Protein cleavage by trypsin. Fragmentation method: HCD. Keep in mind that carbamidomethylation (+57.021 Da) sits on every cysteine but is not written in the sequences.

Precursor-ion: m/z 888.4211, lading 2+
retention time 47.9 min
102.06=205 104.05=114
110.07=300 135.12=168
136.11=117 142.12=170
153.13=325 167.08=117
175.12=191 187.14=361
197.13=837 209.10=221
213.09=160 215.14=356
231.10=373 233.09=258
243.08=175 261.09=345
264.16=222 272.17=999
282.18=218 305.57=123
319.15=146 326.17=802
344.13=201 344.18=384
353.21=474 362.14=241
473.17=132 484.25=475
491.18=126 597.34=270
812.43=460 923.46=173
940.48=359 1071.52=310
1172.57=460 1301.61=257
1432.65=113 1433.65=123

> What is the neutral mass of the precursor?
With 1.00728 as the proton mass, (m/z − 1.00728) × 2 = 1774.828 Da.

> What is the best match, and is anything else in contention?
LTEMETMQSQLMAEK[Label:13C(6)], probability 0.99

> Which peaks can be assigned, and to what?
imm(E) 102.06 | imm(M) 104.05 | y1-H2O 135.12 | y1-NH3 136.11 | y1 153.13 | a2 187.14 | b2-H2O 197.13 | int(TE-H2O) 213.09 | b2 215.14 | int(TE) 231.10 | int(TM) 233.09 | int(EM-H2O) 243.08 | int(EM) 261.09 | y2-H2O 264.16 | y2 282.18 | b3-H2O 326.17 | int(TEM-H2O) 344.13 | b3 344.18 | y3 353.21 | int(TEM) 362.14 | y4 484.25 | int(TEME) 491.18 | y5 597.34 | y7 812.43 | y8-NH3 923.46 | y8 940.48 | y9 1071.52 | y10 1172.57 | y11 1301.61 | y12 1432.65 | y12 13C 1433.65